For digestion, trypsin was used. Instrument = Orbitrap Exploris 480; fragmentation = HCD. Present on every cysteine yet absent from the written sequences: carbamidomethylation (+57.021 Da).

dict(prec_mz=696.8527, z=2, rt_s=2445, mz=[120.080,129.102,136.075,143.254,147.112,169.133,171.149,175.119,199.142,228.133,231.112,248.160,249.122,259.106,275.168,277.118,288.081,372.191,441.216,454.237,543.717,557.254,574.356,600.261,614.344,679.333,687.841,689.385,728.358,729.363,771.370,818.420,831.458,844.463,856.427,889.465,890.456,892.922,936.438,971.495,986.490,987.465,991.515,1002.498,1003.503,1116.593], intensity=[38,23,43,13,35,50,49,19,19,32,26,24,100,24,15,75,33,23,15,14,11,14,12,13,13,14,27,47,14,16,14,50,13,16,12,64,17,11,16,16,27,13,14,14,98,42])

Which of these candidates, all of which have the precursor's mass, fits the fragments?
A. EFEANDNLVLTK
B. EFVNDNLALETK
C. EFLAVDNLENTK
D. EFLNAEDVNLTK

Answer: D
The matched b and y ions number 4 for A, 4 for B, 5 for C and 9 for D.

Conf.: 0.99
Annotated peaks: 120.080 imm F, 129.102 y1-H2O, 147.112 y1, 228.133 internal LN, 248.160 y2, 249.122 a2, 259.106 b2-H2O, 277.118 b2, 372.191 b3-H2O, 574.356 y5, 687.841 precursor-H2O^2, 689.385 y6, 818.420 y7, 889.465 y8, 986.490 y9-NH3, 1003.503 y9, 1116.593 y10